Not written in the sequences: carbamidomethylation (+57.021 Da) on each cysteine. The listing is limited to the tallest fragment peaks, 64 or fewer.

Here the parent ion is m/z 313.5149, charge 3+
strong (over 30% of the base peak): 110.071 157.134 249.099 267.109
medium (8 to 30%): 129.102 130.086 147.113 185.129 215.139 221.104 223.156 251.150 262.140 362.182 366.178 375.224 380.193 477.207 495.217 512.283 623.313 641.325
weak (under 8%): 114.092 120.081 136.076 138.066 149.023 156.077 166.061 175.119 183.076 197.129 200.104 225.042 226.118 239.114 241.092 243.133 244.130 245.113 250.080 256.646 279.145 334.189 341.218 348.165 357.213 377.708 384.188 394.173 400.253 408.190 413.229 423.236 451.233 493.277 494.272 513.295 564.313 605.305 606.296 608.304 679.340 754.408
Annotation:
  147.113 y1 +K
  262.140 y2 +D
  375.224 y3 +L
  512.283 y4 +H
  256.646 y4++
  641.325 y5 +E
  754.408 y6 +I
  377.708 y6++
  413.229 y7++ +A
  185.129 b2 +IA
  564.313 b5 +IEH
  129.102 y1-H2O
  130.086 y1-NH3
  244.130 y2-H2O
  245.113 y2-NH3
  357.213 y3-H2O
  494.272 y4-H2O
  623.313 y5-H2O
  157.134 a2
  215.139 int(IE-CO)
  223.156 int(HL-CO)
  239.114 int(EH-CO)
  243.133 int(IE)
  249.099 int(EH-H2O)
  251.150 int(HL)
  267.109 int(EH)
  362.182 int(IEH-H2O)
  366.178 int(HLD)
  380.193 int(IEH)
  451.233 int(AIEH)
  493.277 int(IEHL)
  495.217 int(EHLD)
  110.071 imm(H)
Peptide call: IAIEHLDK (99%)
Molecular formula: C42H71N11O13
Calculated monoisotopic mass: 937.5233 Da
Explained intensity: 84%
Bonds covered: 7 of 7
Source protein: T-complex protein 1 subunit epsilon (CCT5, G1TMS5)
Protein positions: 143-150
Observed mass: 937.523 Da
Residues whose order the peaks leave open: none

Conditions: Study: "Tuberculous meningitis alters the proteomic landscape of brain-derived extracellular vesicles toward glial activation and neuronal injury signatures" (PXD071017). The biological source of the sample is Oryctolagus cuniculus. Recorded for this sample: material: brain-derived extracellular vesicles. Enzyme: trypsin. What were the spectra measured on? Orbitrap Exploris 240.